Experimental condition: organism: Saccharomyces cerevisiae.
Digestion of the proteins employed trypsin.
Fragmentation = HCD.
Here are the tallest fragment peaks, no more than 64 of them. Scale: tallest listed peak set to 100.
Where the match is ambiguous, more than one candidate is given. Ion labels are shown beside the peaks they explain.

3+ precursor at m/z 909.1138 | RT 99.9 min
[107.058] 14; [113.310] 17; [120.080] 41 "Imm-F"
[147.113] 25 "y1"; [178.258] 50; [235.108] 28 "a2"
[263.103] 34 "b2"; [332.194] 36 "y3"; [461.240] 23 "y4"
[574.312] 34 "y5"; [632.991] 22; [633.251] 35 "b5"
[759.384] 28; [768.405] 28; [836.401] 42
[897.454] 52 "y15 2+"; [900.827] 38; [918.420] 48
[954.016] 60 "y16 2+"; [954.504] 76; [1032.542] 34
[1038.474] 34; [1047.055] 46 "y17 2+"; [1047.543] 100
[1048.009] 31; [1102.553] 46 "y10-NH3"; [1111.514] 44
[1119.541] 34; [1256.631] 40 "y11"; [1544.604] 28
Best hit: FDNQQWINYFLHTGHLHIEGQK
Certainty: highly likely, 90%
Close rivals: -
Calculated monoisotopic mass: 2724.3197 Da
Mass error: -0.1 ppm
Backbone bonds with an ion: 9 of 21
Neutral mass: 2724.320 Da
Residues whose order the peaks leave open: F1-D2, N3-Q5, N8-L11, H12-H17, G20-Q21